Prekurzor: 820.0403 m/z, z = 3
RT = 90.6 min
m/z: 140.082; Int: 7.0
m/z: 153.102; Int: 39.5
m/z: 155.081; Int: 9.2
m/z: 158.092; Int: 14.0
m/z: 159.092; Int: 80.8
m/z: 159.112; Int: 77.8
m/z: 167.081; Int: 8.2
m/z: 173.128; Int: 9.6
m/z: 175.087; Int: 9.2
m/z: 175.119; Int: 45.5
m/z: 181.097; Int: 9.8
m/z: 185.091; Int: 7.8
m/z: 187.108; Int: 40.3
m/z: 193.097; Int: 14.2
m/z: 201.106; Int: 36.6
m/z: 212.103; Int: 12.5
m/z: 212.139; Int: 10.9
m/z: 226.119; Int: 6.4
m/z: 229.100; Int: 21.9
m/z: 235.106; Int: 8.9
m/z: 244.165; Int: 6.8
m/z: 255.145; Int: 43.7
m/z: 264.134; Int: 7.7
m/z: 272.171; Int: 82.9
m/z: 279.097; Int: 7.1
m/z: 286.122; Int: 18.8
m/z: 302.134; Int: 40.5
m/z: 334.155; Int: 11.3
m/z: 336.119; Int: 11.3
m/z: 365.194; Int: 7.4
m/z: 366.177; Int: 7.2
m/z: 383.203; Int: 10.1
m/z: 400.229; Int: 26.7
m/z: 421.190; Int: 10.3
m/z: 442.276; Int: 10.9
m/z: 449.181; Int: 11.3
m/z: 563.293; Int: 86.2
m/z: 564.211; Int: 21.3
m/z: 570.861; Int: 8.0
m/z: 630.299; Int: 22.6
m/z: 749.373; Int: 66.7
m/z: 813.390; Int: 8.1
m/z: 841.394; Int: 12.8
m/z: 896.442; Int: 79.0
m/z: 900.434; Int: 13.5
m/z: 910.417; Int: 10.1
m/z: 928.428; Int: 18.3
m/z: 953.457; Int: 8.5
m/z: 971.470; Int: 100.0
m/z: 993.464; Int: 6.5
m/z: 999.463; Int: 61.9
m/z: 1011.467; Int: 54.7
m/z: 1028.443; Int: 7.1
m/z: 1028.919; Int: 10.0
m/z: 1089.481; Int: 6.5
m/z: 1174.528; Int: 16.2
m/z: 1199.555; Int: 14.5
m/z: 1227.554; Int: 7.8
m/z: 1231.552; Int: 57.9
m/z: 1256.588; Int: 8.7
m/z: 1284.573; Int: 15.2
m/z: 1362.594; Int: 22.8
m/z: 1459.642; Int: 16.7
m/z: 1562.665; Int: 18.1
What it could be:
#1 GTWERPGGSAPMGYDFWYQPR: 99%
Elemental formula: C113H152N30O31S; Theoretical neutral mass: 2457.0960 Da; Error: +1.2 ppm; Bonds covered: 14 of 20; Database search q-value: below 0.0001; Taxon: Equus caballus; Measured neutral mass: 2457.099 Da; Residues whose order the peaks leave open: G1-R5, P6-G8
Interpreted peaks: 155.081 [internal-PG]; 158.092 [y1-17]; 159.092 [immonium W]; 175.119 [y1]; 201.106 [internal-PM-28]; 212.103 [internal-PGG]; 226.119 [internal-QP]; 229.100 [internal-PM]; 255.145 [y2-17]; 272.171 [y2]; 279.097 [internal-YD]; 286.122 [internal-PMG]; 334.155 [internal-FW]; 336.119 [internal-GYD]; 383.203 [y3-17]; 400.229 [y3]; 449.181 [internal-DFW]; 563.293 [y4]; 564.211 [internal-PMGYD]; 630.299 [b5]; 749.373 [y5]; 841.394 [b8]; 896.442 [y6]; 900.434 [a9]; 910.417 [b9-18]; 928.428 [b9]; 971.470 [a10]; 993.464 [y7-18]; 999.463 [b10]; 1011.467 [y7]; 1174.528 [y8]; 1199.555 [a12]; 1227.554 [b12]; 1231.552 [y9]; 1256.588 [a13]; 1284.573 [b13]; 1362.594 [y10]; 1459.642 [y11]; 1562.665 [b15]

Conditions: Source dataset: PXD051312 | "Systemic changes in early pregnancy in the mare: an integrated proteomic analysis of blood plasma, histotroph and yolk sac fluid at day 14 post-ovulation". Species of origin: Equus caballus. Digest: trypsin. The fragments were produced by HCD.